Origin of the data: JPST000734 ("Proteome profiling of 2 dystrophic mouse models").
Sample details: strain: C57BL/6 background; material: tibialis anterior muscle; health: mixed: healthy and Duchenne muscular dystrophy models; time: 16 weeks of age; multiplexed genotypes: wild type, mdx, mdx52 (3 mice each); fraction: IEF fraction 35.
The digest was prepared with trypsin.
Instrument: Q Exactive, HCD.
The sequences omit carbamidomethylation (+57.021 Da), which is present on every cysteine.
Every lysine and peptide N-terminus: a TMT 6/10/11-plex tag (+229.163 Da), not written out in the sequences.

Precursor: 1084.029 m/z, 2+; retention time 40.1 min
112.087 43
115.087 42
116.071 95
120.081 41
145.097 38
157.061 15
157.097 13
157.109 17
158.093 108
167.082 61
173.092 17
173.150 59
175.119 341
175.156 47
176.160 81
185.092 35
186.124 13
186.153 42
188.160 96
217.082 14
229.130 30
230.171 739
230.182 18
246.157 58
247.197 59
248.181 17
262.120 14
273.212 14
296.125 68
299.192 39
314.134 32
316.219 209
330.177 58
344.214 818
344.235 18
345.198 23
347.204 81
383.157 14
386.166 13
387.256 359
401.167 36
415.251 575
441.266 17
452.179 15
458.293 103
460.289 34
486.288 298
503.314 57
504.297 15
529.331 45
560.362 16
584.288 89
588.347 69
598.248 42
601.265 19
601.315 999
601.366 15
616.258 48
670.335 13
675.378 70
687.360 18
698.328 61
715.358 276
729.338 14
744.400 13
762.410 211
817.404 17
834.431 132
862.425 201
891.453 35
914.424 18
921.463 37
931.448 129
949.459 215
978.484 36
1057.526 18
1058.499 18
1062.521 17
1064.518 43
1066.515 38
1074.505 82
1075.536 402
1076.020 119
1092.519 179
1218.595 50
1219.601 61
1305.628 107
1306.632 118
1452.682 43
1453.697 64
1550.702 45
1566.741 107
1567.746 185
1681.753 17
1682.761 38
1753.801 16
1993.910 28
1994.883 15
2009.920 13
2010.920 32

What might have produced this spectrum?
NAADNFSE[+14.0157]PSESSGAITAR, probability 90%

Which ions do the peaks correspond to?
{"112.087": "imm(R-NH3)", "120.081": "imm(F)", "145.097": "int TA-CO", "157.097": "int PS-CO", "157.109": "y1-H2O", "158.093": "y1-NH3", "167.082": "int PS-H2O", "173.092": "int TA", "175.119": "y1", "185.092": "int PS", "217.082": "int SE", "229.130": "y2-NH3", "230.171": "whole tag", "246.157": "y2", "262.120": "int NF", "296.125": "int PSE-H2O", "314.134": "int PSE", "316.219": "a1", "330.177": "y3-NH3", "344.214": "b1", "347.204": "y3", "387.256": "a2", "401.167": "int PSES", "415.251": "b2", "458.293": "a3", "460.289": "y4", "486.288": "b3", "584.288": "b4-NH3", "588.347": "y6", "601.315": "b4", "675.378": "y7", "687.360": "a5", "698.328": "b5-NH3", "715.358": "b5", "744.400": "y8-H2O", "762.410": "y8", "834.431": "a6", "862.425": "b6", "891.453": "y9", "921.463": "a7", "931.448": "b7-H2O", "949.459": "b7", "978.484": "y10", "1057.526": "y11-H2O", "1064.518": "a8", "1074.505": "b8-H2O", "1075.536": "y11", "1092.519": "b8", "1218.595": "y12", "1219.601": "y12 isotope", "1305.628": "y13", "1306.632": "y13 isotope", "1566.741": "y15", "1567.746": "y15 isotope"}